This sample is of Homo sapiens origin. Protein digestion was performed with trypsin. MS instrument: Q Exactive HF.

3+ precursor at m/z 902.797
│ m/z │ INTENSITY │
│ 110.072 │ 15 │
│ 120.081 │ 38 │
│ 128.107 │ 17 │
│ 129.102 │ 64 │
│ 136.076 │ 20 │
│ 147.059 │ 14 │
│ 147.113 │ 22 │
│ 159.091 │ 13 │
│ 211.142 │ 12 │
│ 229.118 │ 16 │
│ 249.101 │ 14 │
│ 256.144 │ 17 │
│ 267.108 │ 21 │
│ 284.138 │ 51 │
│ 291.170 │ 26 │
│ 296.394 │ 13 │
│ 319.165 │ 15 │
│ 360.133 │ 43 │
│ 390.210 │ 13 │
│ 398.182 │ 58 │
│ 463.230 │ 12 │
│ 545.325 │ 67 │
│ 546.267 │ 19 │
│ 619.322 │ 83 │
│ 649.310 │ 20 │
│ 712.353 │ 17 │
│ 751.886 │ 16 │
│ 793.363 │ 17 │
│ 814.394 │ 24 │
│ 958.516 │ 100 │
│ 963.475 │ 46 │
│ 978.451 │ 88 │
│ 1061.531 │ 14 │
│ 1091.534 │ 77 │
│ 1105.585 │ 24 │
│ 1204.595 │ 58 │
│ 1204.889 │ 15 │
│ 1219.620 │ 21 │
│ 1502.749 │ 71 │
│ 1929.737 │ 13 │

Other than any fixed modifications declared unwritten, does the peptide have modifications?
Yes. The peptide carries the following: propionamide on C7.

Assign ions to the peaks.
y1 = 147.113, y3 = 390.210, y5 = 649.310, y8 = 958.516, y9 = 1105.585, y10 = 1219.620, y12 = 1502.749, y12^2 = 751.886, b2 = 267.108, b4 = 463.230, b6 = 619.322, b7 = 793.363, b9 = 978.451, b10 = 1091.534, b10^2 = 546.267, b11 = 1204.595, y1-18 = 129.102, b2-18 = 249.101, int(IP) = 211.142, int(PW-28) = 256.144, int(PW) = 284.138, int(C(+71.04)GQ) = 360.133, int(PWN) = 398.182, Imm-H = 110.072, Imm-F = 120.081, Imm-W = 159.091

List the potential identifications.
HEPVGVC(+71.04)GQIIPWNFPLVMQGWK [90%]

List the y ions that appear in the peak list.
y1, y3, y5, y8, y9, y10 and y12.